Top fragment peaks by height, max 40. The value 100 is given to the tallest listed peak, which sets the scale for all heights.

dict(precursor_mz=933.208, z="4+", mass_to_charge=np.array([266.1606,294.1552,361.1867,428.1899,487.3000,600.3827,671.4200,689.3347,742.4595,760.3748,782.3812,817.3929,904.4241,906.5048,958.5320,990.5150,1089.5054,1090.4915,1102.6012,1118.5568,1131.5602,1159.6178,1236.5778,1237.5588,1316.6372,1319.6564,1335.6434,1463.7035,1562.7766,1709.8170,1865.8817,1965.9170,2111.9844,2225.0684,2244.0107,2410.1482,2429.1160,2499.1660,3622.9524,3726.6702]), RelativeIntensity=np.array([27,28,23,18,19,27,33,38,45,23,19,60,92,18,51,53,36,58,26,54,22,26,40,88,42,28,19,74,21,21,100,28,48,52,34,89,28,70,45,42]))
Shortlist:
- LADDVDLEQVANETH[Carbamidomethyl]GHVGADLAALC[Carbamidomethyl]SEAALQAIR (prob. 10%)
- LADDVDLEQVANETHGH[Carbamidomethyl]VGADLAALC[Carbamidomethyl]SEAALQAIR (prob. 10%)
- [Carbamidomethyl]-LADDVDLEQVANETHGHVGADLAALC[Carbamidomethyl]SEAALQAIR (prob. 5%)
- something unlisted (prob. 75%)
Neutral mass: 3728.803 Da
Peak annotations (first sequence):
y4	487.3000
y5	600.3827
y6	671.4200
y7	742.4595
y9	958.5320
y10	1118.5568
y25^2	1316.6372
b21	2244.0107
b24	2499.1660
b20-17	2111.9844
b23-18	2410.1482
GHV internal	294.1552

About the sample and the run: Sample origin: Mus musculus. Islets (~100 per mouse) lysed in RIPA, ethanol-precipitated, reduced/alkylated (TCEP/CAA), trypsin digested; nanoLC on 50 cm C18 column, 180 min gradient, Q Exactive Plus, top-10 data-dependent HCD, triplicate injections. Recorded for this sample: strain: NOD; material: pancreatic islets. The peptides result from digestion with trypsin. Where isotope peaks gave a fragment's charge, it was converted to its singly charged m/z.